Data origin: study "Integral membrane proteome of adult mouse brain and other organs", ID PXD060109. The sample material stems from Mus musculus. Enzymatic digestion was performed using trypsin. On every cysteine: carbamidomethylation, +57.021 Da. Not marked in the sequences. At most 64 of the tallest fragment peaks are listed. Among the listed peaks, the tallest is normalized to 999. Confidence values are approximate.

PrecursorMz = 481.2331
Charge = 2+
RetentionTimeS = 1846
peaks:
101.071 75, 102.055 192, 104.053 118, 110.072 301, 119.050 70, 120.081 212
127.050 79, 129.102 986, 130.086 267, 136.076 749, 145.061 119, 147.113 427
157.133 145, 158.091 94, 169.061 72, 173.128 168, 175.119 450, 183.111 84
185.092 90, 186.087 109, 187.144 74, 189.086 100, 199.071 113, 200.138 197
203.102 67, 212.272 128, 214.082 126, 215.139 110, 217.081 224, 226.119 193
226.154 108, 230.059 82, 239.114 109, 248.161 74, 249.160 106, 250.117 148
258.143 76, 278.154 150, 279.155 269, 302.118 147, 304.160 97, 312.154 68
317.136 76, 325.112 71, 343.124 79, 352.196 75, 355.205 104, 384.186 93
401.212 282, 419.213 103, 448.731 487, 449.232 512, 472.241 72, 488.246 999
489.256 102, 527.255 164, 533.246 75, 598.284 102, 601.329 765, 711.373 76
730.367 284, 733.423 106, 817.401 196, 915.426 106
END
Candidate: GSSELSPER (confidence 0.99)
Modifications: none
Chemical formula: C38H64N12O17
Calculated monoisotopic mass: 960.4512 Da
Intensity explained: 31%
Backbone bonds with an ion: 7 of 8
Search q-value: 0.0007
Neutral mass: 960.452 Da
Stretches of unproven order: G1-S2
Annotated peaks:
102.055  immonium E
127.050  b2-18
145.061  b2
158.091  y1-17
175.119  y1
214.082  b3-18
304.160  y2
343.124  b4-18
384.186  y3-17
401.212  y3
488.246  y4
601.329  y5
730.367  y6
817.401  y7